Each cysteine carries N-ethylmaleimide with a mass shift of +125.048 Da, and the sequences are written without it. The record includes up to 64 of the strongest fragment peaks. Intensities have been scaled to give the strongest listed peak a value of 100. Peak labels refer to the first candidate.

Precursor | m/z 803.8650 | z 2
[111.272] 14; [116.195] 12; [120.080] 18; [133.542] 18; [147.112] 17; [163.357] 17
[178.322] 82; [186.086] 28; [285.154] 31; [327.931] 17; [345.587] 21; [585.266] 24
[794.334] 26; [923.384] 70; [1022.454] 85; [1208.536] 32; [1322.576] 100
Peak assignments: y7 794.334; y8 +E 923.384; y9 +V 1022.454; y10 +W 1208.536; y11 +N 1322.576; b2 +NA 186.086; b3 +V 285.154; b5 +NW 585.266
Peptide matches:
1) NAVNWVESSSWDGR, 90%
Modified residues: none | Share of listed intensity explained: 65% | Backbone bonds with an ion: 6 of 13 | Precursor neutral mass: 1605.715 Da | Specificity: one end was not made by the enzyme | Order not fixed by the main ion series: N1-A2, S8-R14

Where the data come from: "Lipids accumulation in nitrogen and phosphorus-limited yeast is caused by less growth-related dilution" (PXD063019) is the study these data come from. The study's record names Yarrowia lipolytica and Rhodotorula toruloides. The sample: strain: IFO0880; material: cells; method: label-free data-dependent acquisition, Orbitrap Fusion Lumos. The protease here was trypsin. MS2 fragmentation method: HCD.